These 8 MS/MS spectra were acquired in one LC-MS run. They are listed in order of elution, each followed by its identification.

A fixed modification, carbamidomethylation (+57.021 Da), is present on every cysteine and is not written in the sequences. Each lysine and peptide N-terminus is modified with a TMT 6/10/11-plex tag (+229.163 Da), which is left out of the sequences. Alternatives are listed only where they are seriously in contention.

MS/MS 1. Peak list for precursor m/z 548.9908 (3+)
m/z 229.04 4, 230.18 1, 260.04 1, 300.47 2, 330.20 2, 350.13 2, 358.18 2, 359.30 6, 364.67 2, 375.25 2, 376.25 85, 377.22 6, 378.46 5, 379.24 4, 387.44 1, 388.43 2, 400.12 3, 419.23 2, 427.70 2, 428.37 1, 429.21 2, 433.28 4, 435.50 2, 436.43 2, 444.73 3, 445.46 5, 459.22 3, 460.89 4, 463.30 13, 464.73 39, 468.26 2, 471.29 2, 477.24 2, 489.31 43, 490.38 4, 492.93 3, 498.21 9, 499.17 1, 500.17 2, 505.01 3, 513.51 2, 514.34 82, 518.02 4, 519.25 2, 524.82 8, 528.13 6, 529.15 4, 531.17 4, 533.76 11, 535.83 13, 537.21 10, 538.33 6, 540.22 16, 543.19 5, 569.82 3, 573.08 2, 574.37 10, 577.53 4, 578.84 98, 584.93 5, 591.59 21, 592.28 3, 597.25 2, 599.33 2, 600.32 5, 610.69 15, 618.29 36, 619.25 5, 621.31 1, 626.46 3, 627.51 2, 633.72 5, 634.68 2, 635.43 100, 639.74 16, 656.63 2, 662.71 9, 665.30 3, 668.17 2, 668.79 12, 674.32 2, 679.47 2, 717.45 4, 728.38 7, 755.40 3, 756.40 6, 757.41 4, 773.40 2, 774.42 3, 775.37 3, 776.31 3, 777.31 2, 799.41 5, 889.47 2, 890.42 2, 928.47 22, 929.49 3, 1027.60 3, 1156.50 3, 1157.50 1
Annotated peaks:
| m/z | ion |
|---|---|
| 635.43 | b(9)(2+) |
| 578.84 | b(8)(2+) |
| 376.25 | y(1) |
| 514.34 | b(7)(2+) |
| 489.31 | y(2) |
| 464.73 | b(6)(2+) |
| 618.29 | y(3) |
| 928.47 | b(6) |
| 728.38 | b(4) |
| 377.22 | y(1) isotope |
| 799.41 | b(5) |
| 600.32 | y(3)-H2O |
| 619.25 | y(3) isotope |
| 490.38 | y(2) isotope |
| 717.45 | y(4) |
| 929.49 | b(6) isotope |
| 1027.60 | b(7) |
| 459.22 | y(6)(2+) |
| 1156.50 | b(8) |
| 471.29 | y(2)-H2O |
| 1157.50 | b(8) isotope |
Peptide candidates:
1) QQLEAEVELK | confident, 99%

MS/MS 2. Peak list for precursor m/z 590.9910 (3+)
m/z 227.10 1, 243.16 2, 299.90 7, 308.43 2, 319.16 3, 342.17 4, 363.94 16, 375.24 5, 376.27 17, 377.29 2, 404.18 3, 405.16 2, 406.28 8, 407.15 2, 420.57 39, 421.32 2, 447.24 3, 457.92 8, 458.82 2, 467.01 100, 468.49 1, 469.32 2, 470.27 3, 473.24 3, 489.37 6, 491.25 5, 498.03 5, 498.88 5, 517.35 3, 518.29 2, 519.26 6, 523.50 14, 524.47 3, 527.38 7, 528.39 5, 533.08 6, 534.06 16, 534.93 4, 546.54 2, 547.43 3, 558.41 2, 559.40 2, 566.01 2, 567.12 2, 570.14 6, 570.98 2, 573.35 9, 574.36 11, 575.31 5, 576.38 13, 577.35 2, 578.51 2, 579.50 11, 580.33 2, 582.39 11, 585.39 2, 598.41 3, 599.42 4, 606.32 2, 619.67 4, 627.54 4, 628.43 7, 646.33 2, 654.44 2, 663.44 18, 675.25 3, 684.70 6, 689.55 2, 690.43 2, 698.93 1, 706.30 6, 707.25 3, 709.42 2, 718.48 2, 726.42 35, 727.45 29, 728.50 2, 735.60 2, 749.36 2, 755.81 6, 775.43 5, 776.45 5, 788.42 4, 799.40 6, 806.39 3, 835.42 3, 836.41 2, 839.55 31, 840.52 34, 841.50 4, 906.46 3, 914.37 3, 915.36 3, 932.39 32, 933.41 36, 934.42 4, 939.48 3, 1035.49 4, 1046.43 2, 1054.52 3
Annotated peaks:
| m/z | ion |
|---|---|
| 467.01 | y(9)(2+) |
| 420.57 | b(6)(2+) |
| 726.42 | b(5) |
| 932.39 | y(9) |
| 839.55 | b(6) |
| 363.94 | b(5)(2+) |
| 523.50 | y(10)(2+) |
| 573.35 | y(6)-H2O |
| 527.38 | b(3) |
| 706.30 | y(7) |
| 319.16 | y(3) |
| 447.24 | y(4) |
| 598.41 | b(4) |
| 707.25 | y(7) isotope |
| 835.42 | y(8) |
Peptide candidates:
1) LALAQLPEDGSQGSR | confident, 99%

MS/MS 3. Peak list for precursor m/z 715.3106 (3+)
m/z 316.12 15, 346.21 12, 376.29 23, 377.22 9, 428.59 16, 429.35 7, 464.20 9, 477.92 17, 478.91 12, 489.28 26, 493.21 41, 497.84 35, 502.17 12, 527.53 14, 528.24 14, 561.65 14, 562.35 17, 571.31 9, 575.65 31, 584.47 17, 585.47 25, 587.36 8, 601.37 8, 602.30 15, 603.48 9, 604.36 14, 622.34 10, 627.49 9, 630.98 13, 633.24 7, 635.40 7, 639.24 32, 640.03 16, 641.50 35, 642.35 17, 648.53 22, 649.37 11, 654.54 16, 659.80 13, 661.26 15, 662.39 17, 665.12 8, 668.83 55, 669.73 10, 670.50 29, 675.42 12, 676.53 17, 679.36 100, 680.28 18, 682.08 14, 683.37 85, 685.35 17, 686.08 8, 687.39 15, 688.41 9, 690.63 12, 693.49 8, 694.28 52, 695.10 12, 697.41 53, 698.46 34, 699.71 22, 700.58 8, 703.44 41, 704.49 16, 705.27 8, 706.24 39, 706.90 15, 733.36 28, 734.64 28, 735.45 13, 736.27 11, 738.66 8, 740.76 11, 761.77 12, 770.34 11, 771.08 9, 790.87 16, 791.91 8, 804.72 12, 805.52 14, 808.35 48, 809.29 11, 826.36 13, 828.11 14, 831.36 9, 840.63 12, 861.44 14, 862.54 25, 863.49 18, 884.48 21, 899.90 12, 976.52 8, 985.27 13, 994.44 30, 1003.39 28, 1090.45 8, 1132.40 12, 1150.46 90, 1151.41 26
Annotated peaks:
| m/z | ion |
|---|---|
| 679.36 | y(6) |
| 1150.46 | b(8) |
| 668.83 | b(9)(2+) |
| 808.35 | y(7) |
| 493.21 | y(4) |
| 497.84 | y(8)(2+) |
| 575.65 | b(8)(2+) |
| 994.44 | y(8) |
| 733.36 | b(10)(2+) |
| 1003.39 | b(7) |
| 1151.41 | b(8) isotope |
| 680.28 | y(6) isotope |
| 661.26 | y(6)-H2O |
| 826.36 | b(12)(2+) |
| 899.90 | b(13)(2+) |
| 761.77 | b(11)(2+) |
| 346.21 | y(3) |
| 809.29 | y(7) isotope |
| 622.34 | y(5) |
| 571.31 | y(9)(2+) |
| 831.36 | b(5) |
| 601.37 | b(3) |
Peptide candidates:
1) ENQDDDGFWEGEFNGR | confident, 99%

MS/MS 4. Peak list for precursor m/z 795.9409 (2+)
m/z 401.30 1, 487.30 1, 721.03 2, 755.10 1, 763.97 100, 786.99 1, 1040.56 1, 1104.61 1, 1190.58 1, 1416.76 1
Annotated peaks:
| m/z | ion |
|---|---|
| 487.30 | b(2) |
| 1416.76 | b(11) |
| 401.30 | y(3) |
| 1190.58 | b(9) |
| 1104.61 | y(10) |
Peptide candidates:
1) QEM[+15.9949]GGIVTELIR | fairly confident, 90%

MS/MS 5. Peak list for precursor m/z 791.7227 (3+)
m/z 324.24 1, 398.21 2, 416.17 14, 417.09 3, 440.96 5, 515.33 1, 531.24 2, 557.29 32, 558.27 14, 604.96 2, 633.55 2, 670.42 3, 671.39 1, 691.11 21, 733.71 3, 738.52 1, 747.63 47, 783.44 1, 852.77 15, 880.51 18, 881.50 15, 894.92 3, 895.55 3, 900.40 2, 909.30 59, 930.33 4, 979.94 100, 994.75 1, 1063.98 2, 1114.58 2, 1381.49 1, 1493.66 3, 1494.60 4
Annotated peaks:
| m/z | ion |
|---|---|
| 909.30 | b(14)(2+) |
| 747.63 | b(11)(2+) |
| 557.29 | y(5) |
| 691.11 | b(10)(2+) |
| 880.51 | y(8) |
| 852.77 | b(13)(2+) |
| 558.27 | y(5) isotope |
| 440.96 | y(8)(2+) |
| 670.42 | y(6) |
| 1493.66 | b(11) |
| 604.96 | b(8)(2+) |
| 531.24 | b(7)(2+) |
| 671.39 | y(6) isotope |
| 783.44 | y(7) |
Peptide candidates:
1) HCCSTADFGDLPLLPPTSR | fairly confident, 90%

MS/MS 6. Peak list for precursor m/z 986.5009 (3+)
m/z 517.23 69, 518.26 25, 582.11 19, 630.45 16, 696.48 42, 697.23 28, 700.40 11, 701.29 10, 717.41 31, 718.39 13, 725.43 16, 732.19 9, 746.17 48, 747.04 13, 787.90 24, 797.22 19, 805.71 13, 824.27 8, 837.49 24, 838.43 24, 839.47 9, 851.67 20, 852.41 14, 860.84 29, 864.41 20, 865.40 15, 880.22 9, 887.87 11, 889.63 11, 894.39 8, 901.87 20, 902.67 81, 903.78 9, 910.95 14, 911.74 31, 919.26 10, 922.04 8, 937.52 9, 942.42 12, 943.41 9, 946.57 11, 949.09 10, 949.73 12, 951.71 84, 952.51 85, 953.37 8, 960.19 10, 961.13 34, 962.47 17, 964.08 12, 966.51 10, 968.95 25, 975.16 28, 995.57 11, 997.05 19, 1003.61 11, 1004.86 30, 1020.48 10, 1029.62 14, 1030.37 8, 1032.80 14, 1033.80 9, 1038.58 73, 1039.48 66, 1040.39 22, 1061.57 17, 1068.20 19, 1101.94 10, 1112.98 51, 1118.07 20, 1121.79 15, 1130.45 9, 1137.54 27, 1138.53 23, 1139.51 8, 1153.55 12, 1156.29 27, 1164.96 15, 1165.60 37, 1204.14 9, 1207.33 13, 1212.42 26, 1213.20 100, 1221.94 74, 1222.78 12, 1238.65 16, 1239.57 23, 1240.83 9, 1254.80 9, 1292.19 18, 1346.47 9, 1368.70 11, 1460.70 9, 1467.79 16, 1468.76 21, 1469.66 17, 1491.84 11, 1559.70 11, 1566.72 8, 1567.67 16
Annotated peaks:
| m/z | ion |
|---|---|
| 951.71 | y(9) |
| 1038.58 | y(10) |
| 517.23 | y(5) |
| 746.17 | b(11)(2+) |
| 696.48 | b(10)(2+) |
| 717.41 | y(7) |
| 1137.54 | y(11) |
| 518.26 | y(5) isotope |
| 837.49 | b(5) |
| 1138.53 | y(11) isotope |
| 864.41 | y(8) |
| 582.11 | b(8)(2+) |
| 1467.79 | y(14) |
| 1238.65 | y(12) |
| 630.45 | y(6) |
| 910.95 | b(14)(2+) |
| 718.39 | y(7) isotope |
| 700.40 | b(4) |
| 1566.72 | y(15) |
Peptide candidates:
1) FPPEHPVENDVTQTVSSFSLPASSR | confident, 99%

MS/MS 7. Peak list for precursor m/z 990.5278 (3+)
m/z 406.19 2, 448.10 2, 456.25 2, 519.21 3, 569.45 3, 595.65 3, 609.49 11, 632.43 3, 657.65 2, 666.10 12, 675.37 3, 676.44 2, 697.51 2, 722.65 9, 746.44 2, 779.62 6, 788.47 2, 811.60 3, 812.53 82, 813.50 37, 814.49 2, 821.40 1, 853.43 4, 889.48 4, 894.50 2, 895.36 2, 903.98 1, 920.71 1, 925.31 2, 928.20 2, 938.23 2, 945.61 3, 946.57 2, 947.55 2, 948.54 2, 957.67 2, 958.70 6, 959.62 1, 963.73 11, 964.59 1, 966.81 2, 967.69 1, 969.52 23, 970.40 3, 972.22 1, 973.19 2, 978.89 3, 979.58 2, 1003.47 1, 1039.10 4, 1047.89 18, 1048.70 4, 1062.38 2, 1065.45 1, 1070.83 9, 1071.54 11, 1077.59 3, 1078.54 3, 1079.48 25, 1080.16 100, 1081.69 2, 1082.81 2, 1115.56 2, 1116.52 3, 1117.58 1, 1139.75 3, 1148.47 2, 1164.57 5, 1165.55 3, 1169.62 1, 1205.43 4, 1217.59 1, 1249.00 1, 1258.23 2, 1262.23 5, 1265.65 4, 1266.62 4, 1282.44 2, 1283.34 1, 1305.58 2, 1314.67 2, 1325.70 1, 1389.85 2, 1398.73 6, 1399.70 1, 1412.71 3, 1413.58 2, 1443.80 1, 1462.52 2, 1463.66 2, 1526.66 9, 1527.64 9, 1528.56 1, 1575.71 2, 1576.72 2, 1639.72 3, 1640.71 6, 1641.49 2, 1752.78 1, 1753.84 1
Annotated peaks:
| m/z | ion |
|---|---|
| 812.53 | b(5) |
| 813.50 | b(5) isotope |
| 1079.48 | y(20)(2+) |
| 666.10 | b(10)(2+) |
| 609.49 | b(9)(2+) |
| 1526.66 | y(14) |
| 722.65 | b(11)(2+) |
| 1070.83 | y(20)-H2O(2+) or y(20)-NH3(2+) |
| 1527.64 | y(14) isotope |
| 779.62 | b(12)(2+) |
| 1164.57 | y(11) |
| 1265.65 | y(12) |
| 1266.62 | y(12) isotope |
| 889.48 | y(8) |
| 1165.55 | y(11) isotope |
| 675.37 | y(6) |
| 945.61 | y(17)(2+) |
| 1639.72 | y(15) |
| 569.45 | b(3) |
| 1412.71 | y(13) |
| 1077.59 | y(10) |
| 1413.58 | y(13) isotope |
| 894.50 | b(14)-H2O(2+) |
| 456.25 | b(2) |
| 676.44 | y(6) isotope |
Peptide candidates:
1) LLLQDPGNHLINM[+15.9949]TSSTTLNLSADR | confident, 99%

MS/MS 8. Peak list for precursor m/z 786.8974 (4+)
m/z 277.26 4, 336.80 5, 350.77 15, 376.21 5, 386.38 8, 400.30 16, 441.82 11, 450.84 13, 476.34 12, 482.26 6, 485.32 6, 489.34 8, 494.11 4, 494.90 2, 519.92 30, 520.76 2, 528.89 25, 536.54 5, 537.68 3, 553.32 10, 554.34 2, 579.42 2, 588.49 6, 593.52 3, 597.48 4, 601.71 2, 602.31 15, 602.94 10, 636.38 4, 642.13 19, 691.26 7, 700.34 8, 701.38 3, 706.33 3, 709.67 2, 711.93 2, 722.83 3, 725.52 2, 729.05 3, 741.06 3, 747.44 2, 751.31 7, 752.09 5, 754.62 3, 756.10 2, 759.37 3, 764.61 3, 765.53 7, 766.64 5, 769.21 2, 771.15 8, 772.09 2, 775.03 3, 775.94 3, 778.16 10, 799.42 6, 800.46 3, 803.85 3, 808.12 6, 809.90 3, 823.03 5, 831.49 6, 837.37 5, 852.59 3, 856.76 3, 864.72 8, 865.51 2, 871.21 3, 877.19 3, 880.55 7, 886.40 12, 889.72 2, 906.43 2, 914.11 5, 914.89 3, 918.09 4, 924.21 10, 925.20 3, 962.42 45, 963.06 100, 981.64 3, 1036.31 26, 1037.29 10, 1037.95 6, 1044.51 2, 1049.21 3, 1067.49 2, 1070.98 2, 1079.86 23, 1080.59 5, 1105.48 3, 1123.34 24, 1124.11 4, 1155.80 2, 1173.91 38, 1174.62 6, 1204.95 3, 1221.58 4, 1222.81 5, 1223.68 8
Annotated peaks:
| m/z | ion |
|---|---|
| 962.42 | y(16)(2+) |
| 1173.91 | y(20)(2+) |
| 1036.31 | y(17)(2+) |
| 1123.34 | y(19)(2+) |
| 1079.86 | y(18)(2+) |
| 642.13 | y(16)(3+) or y(5)-NH3 |
| 400.30 | b(5)(2+) |
| 350.77 | b(4)(2+) |
| 450.84 | b(6)(2+) |
| 553.32 | b(3) |
| 864.72 | y(14)(2+) |
| 700.34 | b(4) |
| 482.26 | b(2) |
| 799.42 | b(5) |
| 1221.58 | b(9) |
| 701.38 | b(4) isotope |
| 800.46 | b(5) isotope |
| 554.34 | b(3) isotope |
| 906.43 | y(7) |
Peptide candidates:
1) DHAFVTSSFPVILSIEEHCSVEQQR | confident, 99%

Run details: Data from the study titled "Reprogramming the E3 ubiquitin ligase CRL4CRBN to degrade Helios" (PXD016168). The sample was obtained from Homo sapiens. The digesting enzyme was trypsin. Spectra were recorded on Orbitrap Fusion Lumos using CID fragmentation. Fragment masses are of low resolution, good to about 0.5 m/z.